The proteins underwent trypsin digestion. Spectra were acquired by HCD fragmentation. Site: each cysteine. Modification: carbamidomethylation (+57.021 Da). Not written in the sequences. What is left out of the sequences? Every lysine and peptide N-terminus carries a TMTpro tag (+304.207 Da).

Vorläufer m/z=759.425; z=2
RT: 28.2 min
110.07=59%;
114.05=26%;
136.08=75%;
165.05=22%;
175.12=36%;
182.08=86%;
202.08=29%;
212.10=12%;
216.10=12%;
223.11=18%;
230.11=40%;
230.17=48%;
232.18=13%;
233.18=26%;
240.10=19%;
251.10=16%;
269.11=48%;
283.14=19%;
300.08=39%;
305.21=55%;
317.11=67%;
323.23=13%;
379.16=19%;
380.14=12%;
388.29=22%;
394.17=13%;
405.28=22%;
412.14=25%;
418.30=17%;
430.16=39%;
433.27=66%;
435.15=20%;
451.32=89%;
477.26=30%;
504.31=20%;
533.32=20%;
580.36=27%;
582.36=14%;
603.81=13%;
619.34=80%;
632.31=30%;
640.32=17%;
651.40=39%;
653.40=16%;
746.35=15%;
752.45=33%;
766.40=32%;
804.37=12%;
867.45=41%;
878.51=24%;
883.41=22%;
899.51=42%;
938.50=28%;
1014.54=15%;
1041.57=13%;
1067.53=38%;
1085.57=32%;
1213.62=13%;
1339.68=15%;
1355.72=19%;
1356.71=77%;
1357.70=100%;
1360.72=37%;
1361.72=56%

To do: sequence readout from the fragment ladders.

Precursor m/z 759.425 at 2+ works out to 1516.835 Da neutral mass.

From a start of water plus a proton (19.018), the y ions read from the C-terminal end:
y1 451.32: +432.30 = K(+304.21)
y2 580.36: +129.04 = E
y3 651.40: +71.04 = A
y4 752.45: +101.05 = T
y5 899.51: +147.06 = F
y6 1014.54: +115.03 = D
y7 1085.57: +71.03 = A
The whole peptide (MH+) lies 432.27 above the last y ion, matching Q with the terminal +304.21

The b series goes from the N-terminus, and its starting value is a proton (1.007):
b1 433.27: +432.26 = Q with the terminal +304.21
b2 504.31: +71.04 = A
b3 619.34: +115.03 = D
b4 766.40: +147.06 = F
b5 867.45: +101.05 = T
b6 938.50: +71.05 = A
b7 1067.53: +129.03 = E
What is left from the last b ion to MH+ less water: 432.30 = K(+304.21)

The matching sequence is QADFTAEK, which has a calculated mass of 1516.838 Da.

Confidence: 0.99
Fragment annotation: 305.21 [whole tag]; 405.28 [a1]; 433.27 [b1]; 451.32 [y1]; 504.31 [b2]; 580.36 [y2]; 619.34 [b3]; 651.40 [y3]; 752.45 [y4]; 766.40 [b4]; 867.45 [b5]; 899.51 [y5]; 938.50 [b6]; 1014.54 [y6]; 1067.53 [b7]; 1085.57 [y7]
Another precursor seems to contribute: GDYPQAMK (2+), giving 477.26 [b2]; 582.36 [y2]; 640.32 [b3]; 653.40 [y3]; 878.51 [y5]; 1041.57 [y6]